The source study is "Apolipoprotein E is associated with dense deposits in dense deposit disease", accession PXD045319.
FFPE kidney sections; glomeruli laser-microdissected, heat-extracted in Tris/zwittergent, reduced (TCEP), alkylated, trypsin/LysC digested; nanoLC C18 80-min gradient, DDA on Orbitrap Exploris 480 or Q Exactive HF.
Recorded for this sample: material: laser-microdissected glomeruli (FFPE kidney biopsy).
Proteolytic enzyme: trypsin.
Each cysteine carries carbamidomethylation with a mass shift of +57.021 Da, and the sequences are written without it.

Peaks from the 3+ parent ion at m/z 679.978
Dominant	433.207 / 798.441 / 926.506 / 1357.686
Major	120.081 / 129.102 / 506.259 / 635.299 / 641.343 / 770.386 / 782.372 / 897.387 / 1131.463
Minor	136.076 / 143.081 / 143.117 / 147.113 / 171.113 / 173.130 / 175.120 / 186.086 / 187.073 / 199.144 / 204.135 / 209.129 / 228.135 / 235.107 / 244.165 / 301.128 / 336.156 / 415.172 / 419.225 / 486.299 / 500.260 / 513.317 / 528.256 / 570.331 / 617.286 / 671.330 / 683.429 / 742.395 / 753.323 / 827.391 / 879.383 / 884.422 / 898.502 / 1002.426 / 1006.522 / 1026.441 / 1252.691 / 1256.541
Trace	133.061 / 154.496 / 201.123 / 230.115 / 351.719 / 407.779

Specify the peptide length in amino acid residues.
Its length is 19 residues.

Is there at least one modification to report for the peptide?
No, none.

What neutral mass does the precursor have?
2036.912 Da, the result of (m/z minus 1.00728) times 3.

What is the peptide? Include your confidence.
  YHNLLEGGQEDFESSGAGK	0.99

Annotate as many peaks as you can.
- 147.113: y1+
- 204.135: y2+
- 419.225: y5+
- 506.259: y6+
- 635.299: y7+
- 782.372: y8+
- 897.387: y9+
- 1026.441: y10+
- 301.128: b2+
- 415.172: b3+
- 528.256: b4+
- 641.343: b5+
- 770.386: b6+
- 827.391: b7+
- 884.422: b8+
- 1256.541: b11+
- 129.102: y1-H2O+
- 617.286: y7-H2O+
- 879.383: y9-H2O+
- 500.260: a4+
- 186.086: int(GAG)
- 120.081: Imm-F
- 136.076: Imm-Y

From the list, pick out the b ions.
b2, b3, b4, b5, b6, b7, b8 and b11.